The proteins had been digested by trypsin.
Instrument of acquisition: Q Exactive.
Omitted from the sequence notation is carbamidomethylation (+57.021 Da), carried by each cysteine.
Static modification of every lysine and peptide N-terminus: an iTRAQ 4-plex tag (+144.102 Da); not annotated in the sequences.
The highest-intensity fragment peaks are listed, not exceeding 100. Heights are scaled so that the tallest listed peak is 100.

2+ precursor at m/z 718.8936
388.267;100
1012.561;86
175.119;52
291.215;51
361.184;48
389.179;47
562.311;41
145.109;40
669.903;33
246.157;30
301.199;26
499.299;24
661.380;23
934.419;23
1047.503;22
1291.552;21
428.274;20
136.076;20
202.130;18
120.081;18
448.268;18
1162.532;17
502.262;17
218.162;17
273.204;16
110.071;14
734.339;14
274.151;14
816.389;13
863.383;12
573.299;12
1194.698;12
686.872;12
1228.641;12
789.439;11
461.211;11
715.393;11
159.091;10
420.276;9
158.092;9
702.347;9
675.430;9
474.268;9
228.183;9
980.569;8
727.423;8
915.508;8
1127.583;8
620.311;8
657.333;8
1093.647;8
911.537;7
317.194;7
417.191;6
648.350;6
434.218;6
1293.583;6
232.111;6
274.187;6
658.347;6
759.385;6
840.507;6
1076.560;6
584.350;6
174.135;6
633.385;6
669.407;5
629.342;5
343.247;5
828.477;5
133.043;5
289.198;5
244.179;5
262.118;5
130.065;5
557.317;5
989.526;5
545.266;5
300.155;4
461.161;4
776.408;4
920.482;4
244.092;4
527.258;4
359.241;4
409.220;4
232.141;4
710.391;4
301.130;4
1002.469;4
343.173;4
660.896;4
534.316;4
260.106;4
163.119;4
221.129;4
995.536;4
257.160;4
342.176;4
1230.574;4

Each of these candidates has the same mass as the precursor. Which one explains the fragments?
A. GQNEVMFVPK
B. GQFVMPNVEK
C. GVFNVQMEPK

Best fit: C
The counts of b and y ions that match are 3 for A, 2 for B and 12 for C.

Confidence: firm
What each peak is:
- 388.267: y2
- 291.215: y1
- 562.311: b4
- 145.109: tag ion
- 301.199: b2
- 499.299: y3-H2O
- 661.380: b5
- 202.130: b1
- 120.081: imm(F)
- 448.268: b3
- 273.204: a2
- 789.439: b6
- 420.276: a3
- 648.350: y4
- 274.187: y1-NH3
- 759.385: y5-NH3
- 174.135: a1
- 633.385: a5
- 989.526: y7
- 776.408: y5
- 920.482: b7
- 534.316: a4
- 342.176: internal NVQ